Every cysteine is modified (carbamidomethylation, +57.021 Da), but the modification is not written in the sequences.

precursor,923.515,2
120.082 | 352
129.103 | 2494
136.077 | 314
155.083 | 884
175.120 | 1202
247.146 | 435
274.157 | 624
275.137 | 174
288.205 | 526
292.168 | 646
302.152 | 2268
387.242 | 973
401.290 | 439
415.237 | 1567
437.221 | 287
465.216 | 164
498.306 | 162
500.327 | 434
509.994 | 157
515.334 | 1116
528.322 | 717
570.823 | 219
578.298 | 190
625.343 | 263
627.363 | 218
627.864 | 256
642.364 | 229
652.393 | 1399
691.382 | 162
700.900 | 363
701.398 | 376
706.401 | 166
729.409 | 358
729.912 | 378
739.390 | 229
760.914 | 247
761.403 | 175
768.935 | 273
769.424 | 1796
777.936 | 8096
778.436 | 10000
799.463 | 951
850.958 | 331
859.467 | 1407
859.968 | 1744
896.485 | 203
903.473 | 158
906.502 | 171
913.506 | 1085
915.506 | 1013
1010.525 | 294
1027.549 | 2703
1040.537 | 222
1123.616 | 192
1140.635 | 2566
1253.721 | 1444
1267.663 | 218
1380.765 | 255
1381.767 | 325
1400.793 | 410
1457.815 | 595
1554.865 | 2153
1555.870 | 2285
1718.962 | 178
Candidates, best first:
1) KYPGFLLNNFHNLLR (99%)
PTMs: none | Molecular formula: C88H132N24O20 | Monoisotopic mass: 1845.0050 Da | Intensity explained: 85% | Bonds covered: 14 of 14 | From protein: Short transient receptor potential channel 4-associated protein (TRPC4AP, Q8TEL6) | Residues: 720-734 | Taxon: Homo sapiens | Measured neutral mass: 1845.015 Da | Stretches of unproven order: none
Fragment annotation: 175.120 -> y1 +R, 288.205 -> y2 +L, 401.290 -> y3 +L, 515.334 -> y4 +N, 652.393 -> y5 +H, 799.463 -> y6 +F, 913.506 -> y7 +N, 1027.549 -> y8 +N, 1140.635 -> y9 +L, 570.823 -> y9^2, 1253.721 -> y10 +L, 627.363 -> y10^2, 1400.793 -> y11 +F, 700.900 -> y11^2, 1457.815 -> y12 +G, 729.409 -> y12^2, 1554.865 -> y13 +P, 777.936 -> y13^2, 859.467 -> y14^2 +Y, 292.168 -> b2 +KY, 706.401 -> b6, 498.306 -> y4-NH3, 896.485 -> y7-NH3, 1010.525 -> y8-NH3, 1123.616 -> y9-NH3, 769.424 -> y13-NH3^2, 850.958 -> y14-NH3^2, 274.157 -> b2-H2O, 155.083 -> internal PG, 302.152 -> internal PGF, 415.237 -> internal PGFL, 465.216 -> internal YPGF, 528.322 -> internal PGFLL, 642.364 -> internal PGFLLN, 120.082 -> immonium F, 136.077 -> immonium Y, 627.864 -> y10^2 isotope, 701.398 -> y11^2 isotope, 729.912 -> y12^2 isotope, 778.436 -> y13^2 isotope, 859.968 -> y14^2 isotope, 1555.870 -> y13 isotope

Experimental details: Organism: Homo sapiens. Protease: trypsin. For these spectra the fragmentation method was HCD.